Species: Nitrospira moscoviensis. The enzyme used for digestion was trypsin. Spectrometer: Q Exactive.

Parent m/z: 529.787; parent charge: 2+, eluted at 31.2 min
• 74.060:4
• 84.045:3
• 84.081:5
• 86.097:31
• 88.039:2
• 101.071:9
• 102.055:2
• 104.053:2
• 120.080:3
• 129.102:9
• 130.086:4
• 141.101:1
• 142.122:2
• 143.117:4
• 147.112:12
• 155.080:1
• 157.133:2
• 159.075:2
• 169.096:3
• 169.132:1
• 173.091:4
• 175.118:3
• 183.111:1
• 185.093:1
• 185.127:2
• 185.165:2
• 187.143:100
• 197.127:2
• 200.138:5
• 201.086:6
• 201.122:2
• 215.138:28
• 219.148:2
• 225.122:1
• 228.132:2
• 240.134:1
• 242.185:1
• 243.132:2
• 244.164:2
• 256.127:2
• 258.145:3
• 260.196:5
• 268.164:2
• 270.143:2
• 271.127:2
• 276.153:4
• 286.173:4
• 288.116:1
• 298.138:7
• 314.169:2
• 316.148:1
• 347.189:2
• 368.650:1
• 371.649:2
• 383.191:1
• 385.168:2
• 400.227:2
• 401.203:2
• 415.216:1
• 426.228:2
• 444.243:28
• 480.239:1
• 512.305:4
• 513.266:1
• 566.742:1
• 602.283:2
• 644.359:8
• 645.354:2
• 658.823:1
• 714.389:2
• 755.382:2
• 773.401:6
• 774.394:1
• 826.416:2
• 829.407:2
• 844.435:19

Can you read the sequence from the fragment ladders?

The precursor ion at m/z 529.787 carries charge 2+, so its neutral mass is 1057.559 Da.

y series, C-terminal residue first, counted from water plus a proton (19.018):
y1 147.112: +128.094 = K
y2 276.153: +129.041 = E
y3 347.189: +71.036 = A
y4 444.243: +97.054 = P
y6 644.359: +200.116 = a gap that fits L/I + S, or T + V (order open)
y7 773.401: +129.042 = E
y8 844.435: +71.034 = A
Going from the last y ion to the whole peptide (MH+): 214.13 = a gap that fits L/I + T (order open)

b series, N-terminal end first, starting from the mass of a proton (1.007):
b2 215.138: +214.131 = a gap that fits L/I + T (order open)
b3 286.173: +71.035 = A
b4 415.216: +129.043 = E

Putting the steps together: <gap 214.131>AE<gap 200.116>PAEK. This is not a full sequence.

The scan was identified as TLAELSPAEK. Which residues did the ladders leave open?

214.131 = TL (calculated 214.132)
200.116 = LS (calculated 200.116)
Its calculated mass is 1057.566 Da, and the precursor gives 1057.559.

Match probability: 99%
Identified fragments: a2 = 187.143, immonium L/I = 86.097, b2 = 215.138, y4 = 444.243, y8 = 844.435, y1 = 147.112, y1-H2O = 129.102, y6 = 644.359, int. PAE = 298.138, int. AE = 201.086, y7 = 773.401, immonium K-NH3 = 84.081, y2 = 276.153, a1 = 74.060, y1-NH3 = 130.086, b3 = 286.173, int. AE-CO = 173.091, y2-H2O = 258.145, int. PA = 169.096, immonium E-H2O = 84.045, immonium E = 102.055, int. EL = 243.132, int. LA-CO = 157.133, int. SPAE = 385.168, y7-H2O = 755.382, int. SPA = 256.127, b3-H2O = 268.164, y6-NH3++ = 314.169, y4-H2O = 426.228, int. LA = 185.127, y3 = 347.189, int. LS = 201.122, int. AELS = 401.203, b2-H2O = 197.127, b4 = 415.216, y5-H2O = 513.266, int. SP = 185.093, int. LS-H2O = 183.111, int. PA-CO = 141.101, int. EL-H2O = 225.122